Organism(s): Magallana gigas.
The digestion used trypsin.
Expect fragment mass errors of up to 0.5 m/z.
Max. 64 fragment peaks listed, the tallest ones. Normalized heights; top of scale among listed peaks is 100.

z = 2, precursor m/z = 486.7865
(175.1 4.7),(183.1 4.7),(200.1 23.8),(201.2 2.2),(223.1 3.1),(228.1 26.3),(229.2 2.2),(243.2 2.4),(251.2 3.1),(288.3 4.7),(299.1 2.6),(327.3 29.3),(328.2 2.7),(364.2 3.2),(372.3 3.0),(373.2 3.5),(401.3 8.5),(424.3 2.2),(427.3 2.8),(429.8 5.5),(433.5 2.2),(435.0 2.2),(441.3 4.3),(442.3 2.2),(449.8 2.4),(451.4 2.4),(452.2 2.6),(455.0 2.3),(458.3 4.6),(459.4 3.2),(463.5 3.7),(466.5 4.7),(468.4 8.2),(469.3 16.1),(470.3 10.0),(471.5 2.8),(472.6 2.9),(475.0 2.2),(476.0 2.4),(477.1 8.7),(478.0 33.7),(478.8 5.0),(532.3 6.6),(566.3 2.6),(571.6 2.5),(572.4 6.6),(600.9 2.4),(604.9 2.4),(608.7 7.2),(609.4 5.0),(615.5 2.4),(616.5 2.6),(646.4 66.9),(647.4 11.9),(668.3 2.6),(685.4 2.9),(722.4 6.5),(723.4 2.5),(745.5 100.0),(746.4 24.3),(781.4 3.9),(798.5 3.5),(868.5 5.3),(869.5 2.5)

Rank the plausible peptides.
NLVNMILR
Conf.: 0.99

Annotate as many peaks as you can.
y(1)+ 175.1, y(2)+ 288.3, y(3)+ 401.3, y(4)+ 532.3, y(5)+ 646.4, y(6)+ 745.5, b(2)+ 228.1, b(3)+ 327.3, b(4)+ 441.3, b(5)+ 572.4, b(6)+ 685.4, b(7)+ 798.5, b(4)-NH3+ 424.3, b(6)-NH3+ 668.3, b(7)-NH3+ 781.4, a(2)+ 200.1, prec-H2O++ 478.0, y(5)+ M+1 647.4, y(6)+ M+1 746.4

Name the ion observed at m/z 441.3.
Ion b(4)+ is the peak at m/z 441.3: the first 4 residues (NLVN), charge 1+.

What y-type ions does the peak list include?
y1, y2, y3, y4, y5 and y6.